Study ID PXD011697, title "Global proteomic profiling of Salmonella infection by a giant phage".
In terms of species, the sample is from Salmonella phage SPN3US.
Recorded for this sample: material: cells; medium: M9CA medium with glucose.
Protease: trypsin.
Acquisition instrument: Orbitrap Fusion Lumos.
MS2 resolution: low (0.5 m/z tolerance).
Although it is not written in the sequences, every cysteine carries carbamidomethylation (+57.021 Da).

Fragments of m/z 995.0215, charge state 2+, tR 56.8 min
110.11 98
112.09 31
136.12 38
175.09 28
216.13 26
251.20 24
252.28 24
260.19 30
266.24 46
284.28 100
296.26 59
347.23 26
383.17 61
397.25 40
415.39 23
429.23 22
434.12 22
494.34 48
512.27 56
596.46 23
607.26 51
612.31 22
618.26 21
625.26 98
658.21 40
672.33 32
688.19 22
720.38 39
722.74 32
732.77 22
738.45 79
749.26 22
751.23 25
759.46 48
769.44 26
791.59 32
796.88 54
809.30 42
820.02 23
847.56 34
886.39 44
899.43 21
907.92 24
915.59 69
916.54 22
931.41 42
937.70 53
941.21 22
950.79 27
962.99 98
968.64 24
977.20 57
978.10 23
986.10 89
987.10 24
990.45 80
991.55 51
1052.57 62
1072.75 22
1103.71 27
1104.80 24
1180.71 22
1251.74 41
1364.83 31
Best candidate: GTHSELLAQHGVYAQLHK
P(correct): 0.99
Modifications: none
Calculated mass: 1988.0228 Da
Precursor error: +2.8 ppm
Observed mass: 1988.028 Da
Order not fixed by the main ion series: G1-H3, G11-V12, A14-Q15, H17-K18
Annotation: 284.28 [y2]; 397.25 [y3]; 596.46 [y5]; 759.46 [y6]; 915.59 [y8]; 1052.57 [y9]; 1180.71 [y10]; 1251.74 [y11]; 1364.83 [y12]; 847.56 [y15²⁺]; 296.26 [b3]; 383.17 [b4]; 512.27 [b5]; 625.26 [b6]; 738.45 [b7]; 809.30 [b8]; 937.70 [b9]; 266.24 [y2-H2O]; 494.34 [b5-H2O]; 607.26 [b6-H2O]; 720.38 [b7-H2O]; 791.59 [b8-H2O]; 1103.71 [a11]; 986.10 [parent-H2O²⁺]; 110.11 [H immonium]; 136.12 [Y immonium]; 916.54 [y8 iso1]